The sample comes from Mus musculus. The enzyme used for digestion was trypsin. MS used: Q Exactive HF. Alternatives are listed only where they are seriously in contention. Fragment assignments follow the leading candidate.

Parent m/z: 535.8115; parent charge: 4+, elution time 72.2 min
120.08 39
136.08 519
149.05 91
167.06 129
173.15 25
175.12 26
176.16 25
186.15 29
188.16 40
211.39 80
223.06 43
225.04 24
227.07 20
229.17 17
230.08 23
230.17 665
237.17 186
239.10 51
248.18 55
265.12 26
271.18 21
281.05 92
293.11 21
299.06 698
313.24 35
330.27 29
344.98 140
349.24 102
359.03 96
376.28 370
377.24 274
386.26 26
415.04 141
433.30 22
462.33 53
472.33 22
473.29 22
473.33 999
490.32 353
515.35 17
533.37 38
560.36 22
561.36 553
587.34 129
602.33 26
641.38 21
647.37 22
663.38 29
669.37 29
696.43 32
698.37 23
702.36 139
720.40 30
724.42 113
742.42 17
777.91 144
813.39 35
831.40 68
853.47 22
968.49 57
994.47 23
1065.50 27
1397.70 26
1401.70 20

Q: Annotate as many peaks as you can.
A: y1 +K[TMT6plex] 376.28, y2 +P 473.33, y2(2+) 237.17, b1 +[TMT6plex]-F 377.24, b2 +L 490.32, b3 +A 561.36, b4 +Y 724.42, b5 +E 853.47, b6 +D 968.49, b7(2+) +K[TMT6plex] 663.38, b8(2+) +N 720.40, b9(2+) +D 777.91, a1 349.24, a2 462.33, a3 533.37, a4 696.43, int. ND 230.08, int. YE-CO 265.12, int. YE 293.11, int. DK[TMT6plex] 473.29, int. DK[TMT6plex]N 587.34, int. EDK[TMT6plex] 602.33, int. DK[TMT6plex]ND 702.36, imm. F 120.08, imm. Y 136.08, whole tag 230.17

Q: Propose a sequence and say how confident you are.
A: [TMT6plex]-FLAYEDK[TMT6plex]NDIPK[TMT6plex]
Confidence: very strong